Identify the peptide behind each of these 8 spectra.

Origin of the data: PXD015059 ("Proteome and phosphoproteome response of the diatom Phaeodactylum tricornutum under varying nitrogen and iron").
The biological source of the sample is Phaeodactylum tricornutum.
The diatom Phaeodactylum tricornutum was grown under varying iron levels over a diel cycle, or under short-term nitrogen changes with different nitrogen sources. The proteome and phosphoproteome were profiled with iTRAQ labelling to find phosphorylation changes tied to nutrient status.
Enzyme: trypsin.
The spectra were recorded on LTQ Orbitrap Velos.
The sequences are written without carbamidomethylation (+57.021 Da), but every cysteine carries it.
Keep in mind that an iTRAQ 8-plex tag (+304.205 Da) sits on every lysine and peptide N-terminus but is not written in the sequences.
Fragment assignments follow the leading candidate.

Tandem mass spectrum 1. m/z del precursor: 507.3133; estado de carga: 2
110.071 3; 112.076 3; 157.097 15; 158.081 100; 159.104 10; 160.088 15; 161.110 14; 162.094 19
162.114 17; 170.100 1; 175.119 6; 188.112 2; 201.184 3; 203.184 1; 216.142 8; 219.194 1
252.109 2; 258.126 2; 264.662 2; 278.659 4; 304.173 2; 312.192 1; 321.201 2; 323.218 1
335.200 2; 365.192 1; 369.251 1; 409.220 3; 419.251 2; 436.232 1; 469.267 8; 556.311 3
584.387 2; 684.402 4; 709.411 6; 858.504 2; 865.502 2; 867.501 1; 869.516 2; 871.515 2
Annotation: 175.119 (y1+ +R), 419.251 (b2+ +GG), 556.311 (b3+ +H), 335.200 (b4++ +L), 110.071 (immonium H)
ID: GGHLAVR (very likely, 90%)

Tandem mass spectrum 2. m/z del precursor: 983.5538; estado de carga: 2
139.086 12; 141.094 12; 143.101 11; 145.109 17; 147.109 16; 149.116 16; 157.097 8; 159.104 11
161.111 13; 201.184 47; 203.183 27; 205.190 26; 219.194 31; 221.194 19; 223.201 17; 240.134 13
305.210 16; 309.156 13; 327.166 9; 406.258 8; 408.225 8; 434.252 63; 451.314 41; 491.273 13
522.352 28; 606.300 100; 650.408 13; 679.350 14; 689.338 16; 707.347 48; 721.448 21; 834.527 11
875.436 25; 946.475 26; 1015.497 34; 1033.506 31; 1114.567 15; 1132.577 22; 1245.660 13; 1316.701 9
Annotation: 451.314 (y1+ +K), 522.352 (y2+ +A), 650.408 (y3+ +Q), 721.448 (y4+ +A), 834.527 (y5+ +I), 434.252 (b1+ +E), 491.273 (b2+ +G), 606.300 (b3+ +D), 707.347 (b4+ +T), 875.436 (b6+ +PA), 946.475 (b7+ +A), 1033.506 (b8+ +S), 1132.577 (b9+ +V), 1245.660 (b10+ +I), 1316.701 (b11+ +A), 689.338 (b4-H2O+), 1015.497 (b8-H2O+), 1114.567 (b9-H2O+), 406.258 (a1+), 679.350 (a4+), 240.134 (int. PAA), 327.166 (int. PAAS), 305.210 (tag ion)
ID: EGDTPAASVIAQAK (near certain, 99%)

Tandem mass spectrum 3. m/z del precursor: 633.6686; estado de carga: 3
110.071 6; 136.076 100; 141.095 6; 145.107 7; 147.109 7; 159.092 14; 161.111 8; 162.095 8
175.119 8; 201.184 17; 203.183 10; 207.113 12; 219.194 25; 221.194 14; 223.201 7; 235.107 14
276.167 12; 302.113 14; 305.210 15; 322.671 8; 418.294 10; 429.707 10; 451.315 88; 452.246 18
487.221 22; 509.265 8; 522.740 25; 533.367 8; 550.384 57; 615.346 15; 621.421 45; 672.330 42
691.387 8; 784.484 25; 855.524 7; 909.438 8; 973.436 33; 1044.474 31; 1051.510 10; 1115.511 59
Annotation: 451.315 (y1+ +K), 550.384 (y2+ +V), 621.421 (y3+ +A), 784.484 (y4+ +Y), 855.524 (y5+ +A), 452.246 (b1+ +M[Oxidation]), 509.265 (b2+ +G), 672.330 (b3+ +Y), 973.436 (b5+ +WD), 1044.474 (b6+ +A), 1115.511 (b7+ +A), 909.438 (b5-CH4SO+), 1051.510 (b7-CH4SO+), 207.113 (int. AY-CO), 235.107 (int. AY), 302.113 (int. WD), 136.076 (immonium Y), 159.092 (immonium W), 305.210 (tag ion)
ID: M[Oxidation]GYWDAAYAVK (near certain, 99%)

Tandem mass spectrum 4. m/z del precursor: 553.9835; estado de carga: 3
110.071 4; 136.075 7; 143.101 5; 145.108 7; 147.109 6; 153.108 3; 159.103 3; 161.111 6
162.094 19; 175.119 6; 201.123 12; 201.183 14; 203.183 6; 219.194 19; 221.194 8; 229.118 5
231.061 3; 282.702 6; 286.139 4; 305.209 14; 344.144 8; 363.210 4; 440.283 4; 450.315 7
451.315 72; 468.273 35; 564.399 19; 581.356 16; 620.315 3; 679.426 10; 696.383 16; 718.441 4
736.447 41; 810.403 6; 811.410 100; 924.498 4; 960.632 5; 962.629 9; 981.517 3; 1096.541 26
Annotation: 451.315 (y1+ +K), 564.399 (y2+ +L), 282.702 (y2++), 679.426 (y3+ +D), 736.447 (y4+ +G), 468.273 (b1+ +Y), 581.356 (b2+ +L), 696.383 (b3+ +D), 811.410 (b4+ +D), 924.498 (b5+ +I), 981.517 (b6+ +G), 1096.541 (b7+ +D), 718.441 (y4-H2O+), 440.283 (a1+), 201.123 (int. LD-CO), 229.118 (int. LD), 231.061 (int. DD), 286.139 (int. DIG), 344.144 (int. LDD), 136.075 (immonium Y), 305.209 (tag ion)
ID: YLDDIGDLK (near certain, 99%)

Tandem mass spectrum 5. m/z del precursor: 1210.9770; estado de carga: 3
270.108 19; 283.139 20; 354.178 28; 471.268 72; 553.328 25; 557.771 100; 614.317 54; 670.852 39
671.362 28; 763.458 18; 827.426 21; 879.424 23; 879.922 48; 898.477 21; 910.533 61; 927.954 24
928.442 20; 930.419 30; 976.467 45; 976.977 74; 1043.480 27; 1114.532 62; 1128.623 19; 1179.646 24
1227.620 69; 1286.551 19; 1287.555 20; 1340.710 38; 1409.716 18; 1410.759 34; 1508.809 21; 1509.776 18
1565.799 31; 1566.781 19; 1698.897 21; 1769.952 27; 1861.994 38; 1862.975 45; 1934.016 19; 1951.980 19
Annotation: 471.268 (y4+), 898.477 (y8+), 1508.809 (y14+), 1861.994 (y18+), 930.419 (b5+), 1114.532 (b7+ +IA), 1227.620 (b8+ +L), 1340.710 (b9+ +I), 1698.897 (b13+), 1769.952 (b14+ +A), 1409.716 (b10-H2O+), 283.139 (int. PGQ), 354.178 (int. APGQ)
ID: M[Oxidation]EADYIALISSAIAPGQAVANVNLANLEPAQR (very likely, 90%)

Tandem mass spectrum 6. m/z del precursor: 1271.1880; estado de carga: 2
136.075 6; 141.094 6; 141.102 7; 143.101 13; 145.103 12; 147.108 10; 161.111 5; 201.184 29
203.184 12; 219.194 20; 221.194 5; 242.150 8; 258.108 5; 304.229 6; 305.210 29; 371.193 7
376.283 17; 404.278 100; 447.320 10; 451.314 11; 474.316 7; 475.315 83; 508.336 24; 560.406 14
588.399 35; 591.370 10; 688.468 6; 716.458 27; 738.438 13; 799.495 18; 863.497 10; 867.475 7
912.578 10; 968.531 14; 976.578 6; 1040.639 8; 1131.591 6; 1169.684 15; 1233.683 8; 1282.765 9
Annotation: 451.314 (y1+ +K), 508.336 (y2+ +G), 404.278 (b1+ +V), 475.315 (b2+ +A), 588.399 (b3+ +I), 716.458 (b4+ +Q), 863.497 (b5+ +M[Oxidation]), 976.578 (b6+ +L), 1233.683 (b8+ +QE), 591.370 (y3-CH4SO+), 738.438 (y4-CH4SO+), 968.531 (y6-CH4SO+), 1131.591 (y7-CH4SO+), 799.495 (b5-CH4SO+), 912.578 (b6-CH4SO+), 1040.639 (b7-CH4SO+), 1169.684 (b8-CH4SO+), 1282.765 (b9-CH4SO+), 376.283 (a1+), 447.320 (a2+), 560.406 (a3+), 242.150 (int. IQ), 258.108 (int. QE), 371.193 (int. LQE), 136.075 (immonium Y), 305.210 (tag ion)
ID: VAIQM[Oxidation]LQELYTEFM[Oxidation]GK (near certain, 99%)

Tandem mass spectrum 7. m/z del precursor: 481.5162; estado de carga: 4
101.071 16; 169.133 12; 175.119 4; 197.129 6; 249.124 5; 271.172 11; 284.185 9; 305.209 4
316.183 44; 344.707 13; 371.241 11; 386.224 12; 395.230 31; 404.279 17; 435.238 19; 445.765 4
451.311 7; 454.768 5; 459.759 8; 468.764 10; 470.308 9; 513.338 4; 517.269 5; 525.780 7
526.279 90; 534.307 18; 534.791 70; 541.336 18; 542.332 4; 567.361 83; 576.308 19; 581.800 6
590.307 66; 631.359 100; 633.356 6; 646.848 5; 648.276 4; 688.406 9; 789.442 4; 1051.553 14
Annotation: 175.119 (y1+ +R), 435.238 (y3+ +LM[Oxidation]), 534.307 (y4+ +V), 631.359 (y5+ +P), 316.183 (y5++), 404.279 (b1+ +V), 541.336 (b2+ +H), 271.172 (b2++), 688.406 (b3+ +F), 344.707 (b3++), 395.230 (b4++ +T), 468.764 (b5++ +F), 1051.553 (b6+ +D), 526.279 (b6++), 590.307 (b7++ +Q), 646.848 (b8++ +L), 371.241 (y3-CH4SO+), 470.308 (y4-CH4SO+), 567.361 (y5-CH4SO+), 284.185 (y5-CH4SO++), 386.224 (b4-H2O++), 459.759 (b5-H2O++), 517.269 (b6-H2O++), 581.800 (b7-NH3++), 513.338 (a2+), 169.133 (int. PV-CO), 197.129 (int. PV), 249.124 (int. FT), 101.071 (immonium Q), 305.209 (tag ion)
ID: VHFTFDQLPVLM[Oxidation]R (near certain, 99%)

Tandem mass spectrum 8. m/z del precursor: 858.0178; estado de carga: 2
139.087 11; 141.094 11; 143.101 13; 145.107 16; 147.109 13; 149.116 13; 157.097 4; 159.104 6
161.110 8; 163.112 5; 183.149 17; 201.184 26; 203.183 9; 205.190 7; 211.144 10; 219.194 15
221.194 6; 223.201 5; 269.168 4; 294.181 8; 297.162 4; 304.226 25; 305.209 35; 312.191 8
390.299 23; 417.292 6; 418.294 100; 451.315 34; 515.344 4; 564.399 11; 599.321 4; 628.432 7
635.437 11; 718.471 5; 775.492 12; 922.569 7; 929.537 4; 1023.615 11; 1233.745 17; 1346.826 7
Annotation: 451.315 (y1+ +K), 564.399 (y2+ +L), 635.437 (y3+ +A), 418.294 (b1+ +L), 515.344 (b2+ +P), 628.432 (b3+ +I), 718.471 (y4-CH4SO+), 775.492 (y5-CH4SO+), 1233.745 (y9-CH4SO+), 390.299 (a1+), 294.181 (int. PIT-H2O), 312.191 (int. PIT), 305.209 (tag ion)
ID: LPITFGM[Oxidation]ALK (near certain, 98%)